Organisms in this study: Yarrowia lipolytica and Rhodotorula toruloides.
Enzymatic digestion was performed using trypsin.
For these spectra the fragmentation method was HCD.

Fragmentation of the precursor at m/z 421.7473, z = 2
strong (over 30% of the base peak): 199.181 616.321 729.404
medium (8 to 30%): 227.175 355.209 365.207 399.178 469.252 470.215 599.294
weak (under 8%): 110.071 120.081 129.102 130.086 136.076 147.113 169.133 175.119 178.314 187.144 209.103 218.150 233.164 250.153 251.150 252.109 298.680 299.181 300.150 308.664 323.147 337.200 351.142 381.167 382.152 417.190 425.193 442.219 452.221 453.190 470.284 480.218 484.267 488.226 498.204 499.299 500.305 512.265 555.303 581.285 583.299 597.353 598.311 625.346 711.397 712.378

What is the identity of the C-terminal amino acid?
That is lysine (K).

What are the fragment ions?
147.113 → y(1) +K
218.150 → y(2) +A
355.209 → y(3) +H
469.252 → y(4) +N
616.321 → y(5) +F
308.664 → y(5)(2+)
729.404 → y(6) +L
365.207 → y(6)(2+)
227.175 → b(2) +LL
625.346 → b(5) +FNH
129.102 → y(1)-18
130.086 → y(1)-17
337.200 → y(3)-18
452.221 → y(4)-17
599.294 → y(5)-17
300.150 → y(5)-17(2+)
712.378 → y(6)-17
199.181 → a(2)
597.353 → a(5)
209.103 → int HA
252.109 → int NH
323.147 → int NHA
399.178 → int FNH
470.215 → int FNHA
512.265 → int LFNH
110.071 → imm. H
120.081 → imm. F

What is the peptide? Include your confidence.
- LLFNHAK, confident, 99%

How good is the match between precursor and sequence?
We calculate m/z 421.7478, so the error is -1.2 ppm.

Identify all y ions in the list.
y1, y2, y3, y4, y5 and y6.